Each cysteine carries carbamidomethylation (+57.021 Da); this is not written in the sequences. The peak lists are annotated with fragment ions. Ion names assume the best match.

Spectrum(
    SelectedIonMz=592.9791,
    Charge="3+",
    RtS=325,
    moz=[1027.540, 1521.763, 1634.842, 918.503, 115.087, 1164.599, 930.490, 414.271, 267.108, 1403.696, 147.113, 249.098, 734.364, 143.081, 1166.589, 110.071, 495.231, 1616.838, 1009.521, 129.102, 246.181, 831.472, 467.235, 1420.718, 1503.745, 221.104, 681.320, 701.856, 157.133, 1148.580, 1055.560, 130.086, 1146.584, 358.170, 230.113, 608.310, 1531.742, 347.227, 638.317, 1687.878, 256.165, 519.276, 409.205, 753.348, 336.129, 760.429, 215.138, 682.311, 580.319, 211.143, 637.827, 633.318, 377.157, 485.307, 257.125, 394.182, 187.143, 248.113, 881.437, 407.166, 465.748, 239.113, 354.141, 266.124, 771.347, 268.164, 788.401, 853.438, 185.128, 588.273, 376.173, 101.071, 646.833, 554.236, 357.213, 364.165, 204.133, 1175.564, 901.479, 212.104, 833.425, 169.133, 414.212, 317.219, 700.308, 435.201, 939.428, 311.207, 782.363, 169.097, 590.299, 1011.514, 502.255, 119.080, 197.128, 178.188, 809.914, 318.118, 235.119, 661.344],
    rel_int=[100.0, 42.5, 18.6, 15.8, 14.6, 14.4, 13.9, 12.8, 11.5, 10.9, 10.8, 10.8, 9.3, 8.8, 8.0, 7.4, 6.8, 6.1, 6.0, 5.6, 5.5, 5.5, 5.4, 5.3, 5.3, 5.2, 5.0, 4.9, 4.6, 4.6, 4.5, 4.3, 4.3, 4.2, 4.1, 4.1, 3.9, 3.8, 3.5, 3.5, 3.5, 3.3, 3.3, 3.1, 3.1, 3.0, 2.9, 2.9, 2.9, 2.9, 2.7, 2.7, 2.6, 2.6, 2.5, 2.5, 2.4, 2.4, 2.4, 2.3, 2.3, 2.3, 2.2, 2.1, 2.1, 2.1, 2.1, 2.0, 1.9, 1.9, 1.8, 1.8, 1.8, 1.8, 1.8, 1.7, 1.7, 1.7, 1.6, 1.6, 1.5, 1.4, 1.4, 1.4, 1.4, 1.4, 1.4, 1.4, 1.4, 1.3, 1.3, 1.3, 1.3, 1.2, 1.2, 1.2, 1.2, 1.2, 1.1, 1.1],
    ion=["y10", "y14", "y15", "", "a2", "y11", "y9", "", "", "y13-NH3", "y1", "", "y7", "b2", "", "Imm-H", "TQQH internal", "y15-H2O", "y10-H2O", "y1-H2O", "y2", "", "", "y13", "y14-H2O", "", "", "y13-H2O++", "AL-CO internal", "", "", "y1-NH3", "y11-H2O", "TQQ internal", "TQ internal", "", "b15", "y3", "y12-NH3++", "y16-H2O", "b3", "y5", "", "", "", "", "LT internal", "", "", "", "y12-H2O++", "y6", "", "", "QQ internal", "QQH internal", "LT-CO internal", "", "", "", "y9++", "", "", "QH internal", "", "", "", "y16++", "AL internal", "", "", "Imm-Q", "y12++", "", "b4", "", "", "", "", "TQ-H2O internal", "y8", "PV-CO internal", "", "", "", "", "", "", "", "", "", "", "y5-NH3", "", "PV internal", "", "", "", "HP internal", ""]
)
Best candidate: AALTQQHPPVTNGDTVK
Confidence in the match: 0.99
Could also be: none in contention
Theoretical neutral mass: 1775.9166 Da
Mass error: -0.6 ppm
Share of listed intensity explained: 69%
Cleavages seen: 15 of 16
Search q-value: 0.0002
Stretches of unproven order: G13-D14

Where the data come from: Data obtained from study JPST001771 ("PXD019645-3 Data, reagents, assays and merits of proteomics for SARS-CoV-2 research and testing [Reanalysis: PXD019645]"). Sample conditions: material: cells. Proteins were digested with trypsin. Acquired on Orbitrap Fusion Lumos.